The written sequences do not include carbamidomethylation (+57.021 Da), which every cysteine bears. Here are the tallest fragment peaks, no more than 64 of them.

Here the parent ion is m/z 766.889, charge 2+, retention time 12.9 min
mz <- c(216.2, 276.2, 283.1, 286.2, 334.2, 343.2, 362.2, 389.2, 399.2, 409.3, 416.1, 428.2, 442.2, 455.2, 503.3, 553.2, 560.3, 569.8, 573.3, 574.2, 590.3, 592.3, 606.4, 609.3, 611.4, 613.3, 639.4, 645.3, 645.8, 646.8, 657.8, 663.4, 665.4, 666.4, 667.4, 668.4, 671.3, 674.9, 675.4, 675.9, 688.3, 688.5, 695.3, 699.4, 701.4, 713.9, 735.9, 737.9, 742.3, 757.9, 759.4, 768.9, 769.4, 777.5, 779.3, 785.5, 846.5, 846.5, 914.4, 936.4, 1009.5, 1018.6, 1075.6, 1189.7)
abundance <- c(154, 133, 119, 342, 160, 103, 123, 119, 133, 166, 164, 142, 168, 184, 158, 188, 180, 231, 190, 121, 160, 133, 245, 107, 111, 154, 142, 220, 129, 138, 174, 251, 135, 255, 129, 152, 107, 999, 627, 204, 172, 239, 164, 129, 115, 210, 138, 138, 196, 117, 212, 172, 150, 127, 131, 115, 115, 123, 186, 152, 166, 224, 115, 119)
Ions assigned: [(276.2, "y2+"), (389.2, "y3+"), (688.5, "y6+"), (846.5, "y8+"), (674.9, "y14++"), (573.3, "b6+"), (442.2, "b4-NH3+"), (613.3, "b7-NH3+"), (914.4, "b11-H2O+"), (757.9, "precursor-H2O++")]
Proposed peptide: AICNGGGGASSIVIEK [0.75]; or something else [0.25]
Precursor neutral mass: 1531.763 Da

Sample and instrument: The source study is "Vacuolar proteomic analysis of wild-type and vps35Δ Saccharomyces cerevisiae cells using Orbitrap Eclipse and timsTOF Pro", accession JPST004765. The material is from Saccharomyces cerevisiae. Vacuoles isolated from stationary-phase yeast cells; label-free LC-MS/MS acquired on Orbitrap Eclipse and timsTOF Pro for cross-validation. Protease used: trypsin. Fragment tolerance: 0.5 m/z.